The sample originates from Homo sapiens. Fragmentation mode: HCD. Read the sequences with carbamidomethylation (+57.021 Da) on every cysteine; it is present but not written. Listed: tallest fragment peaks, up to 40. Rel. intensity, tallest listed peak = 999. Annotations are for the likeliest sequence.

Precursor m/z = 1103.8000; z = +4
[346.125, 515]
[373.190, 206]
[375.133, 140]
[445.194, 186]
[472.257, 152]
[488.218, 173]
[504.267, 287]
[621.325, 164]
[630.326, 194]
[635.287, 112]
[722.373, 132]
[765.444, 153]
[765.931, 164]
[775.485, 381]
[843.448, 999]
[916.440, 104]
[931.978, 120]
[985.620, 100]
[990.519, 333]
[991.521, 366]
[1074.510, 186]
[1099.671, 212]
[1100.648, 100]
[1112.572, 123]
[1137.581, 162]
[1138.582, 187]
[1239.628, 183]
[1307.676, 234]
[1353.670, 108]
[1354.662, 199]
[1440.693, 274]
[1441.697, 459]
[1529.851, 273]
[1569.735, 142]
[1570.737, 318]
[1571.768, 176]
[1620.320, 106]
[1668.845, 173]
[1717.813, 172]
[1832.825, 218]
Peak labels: 373.19 -> int IMQ, 375.13 -> int MQD, 488.22 -> int IMQD, 504.27 -> y4, 843.45 -> y7, 990.52 -> y8, 991.52 -> y8 iso1, 1137.58 -> y9, 1138.58 -> y9 iso1, 1353.67 -> y11, 1440.69 -> y12, 1441.70 -> y12 iso1, 1569.74 -> y13
Leading candidate: SVYKEAMNHPGHLKLFVTRIMQDFESDTFFPEIDLEK
Match confidence: possible
Neutral mass: 4411.171 Da